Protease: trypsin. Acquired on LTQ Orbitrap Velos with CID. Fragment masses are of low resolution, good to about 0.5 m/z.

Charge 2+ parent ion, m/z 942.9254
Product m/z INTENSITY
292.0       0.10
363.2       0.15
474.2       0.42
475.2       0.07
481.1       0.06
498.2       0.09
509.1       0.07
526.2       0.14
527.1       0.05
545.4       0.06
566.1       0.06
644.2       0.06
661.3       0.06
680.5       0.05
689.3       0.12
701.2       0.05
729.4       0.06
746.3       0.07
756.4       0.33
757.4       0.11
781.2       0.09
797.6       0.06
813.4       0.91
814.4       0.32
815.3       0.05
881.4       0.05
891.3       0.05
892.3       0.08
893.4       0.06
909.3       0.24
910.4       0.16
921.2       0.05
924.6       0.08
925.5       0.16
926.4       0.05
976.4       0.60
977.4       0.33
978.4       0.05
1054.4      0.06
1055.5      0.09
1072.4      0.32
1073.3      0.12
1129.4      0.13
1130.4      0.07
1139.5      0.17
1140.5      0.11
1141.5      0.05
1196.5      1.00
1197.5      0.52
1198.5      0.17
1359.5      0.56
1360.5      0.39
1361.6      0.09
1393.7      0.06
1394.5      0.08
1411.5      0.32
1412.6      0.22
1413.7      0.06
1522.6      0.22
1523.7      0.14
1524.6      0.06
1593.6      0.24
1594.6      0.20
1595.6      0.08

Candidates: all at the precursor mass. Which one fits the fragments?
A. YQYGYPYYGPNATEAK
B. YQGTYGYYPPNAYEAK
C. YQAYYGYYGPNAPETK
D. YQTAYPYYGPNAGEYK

C.

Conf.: 99%
Assigned peaks: 292.0 b2, 363.2 b3, 474.2 y4, 475.2 y4 13C, 498.2 a4, 509.1 b4-NH3, 526.2 b4, 545.4 y5, 661.3 a5, 680.5 y12++, 689.3 b5, 729.4 b6-NH3, 746.3 b6, 756.4 y7, 757.4 y7 13C, 797.6 y14++, 813.4 y8, 814.4 y8 13C, 881.4 a7, 891.3 b7-H2O, 892.3 b7-NH3, 893.4 b7-NH3 13C, 909.3 b7, 910.4 b7 13C, 976.4 y9, 977.4 y9 13C, 1054.4 b8-H2O, 1072.4 b8, 1073.3 b8 13C, 1129.4 b9, 1130.4 b9 13C, 1139.5 y10, 1140.5 y10 13C, 1196.5 y11, 1197.5 y11 13C, 1359.5 y12, 1360.5 y12 13C, 1393.7 b12-H2O, 1394.5 b12-NH3, 1411.5 b12, 1412.6 b12 13C, 1522.6 y13, 1523.7 y13 13C, 1593.6 y14, 1594.6 y14 13C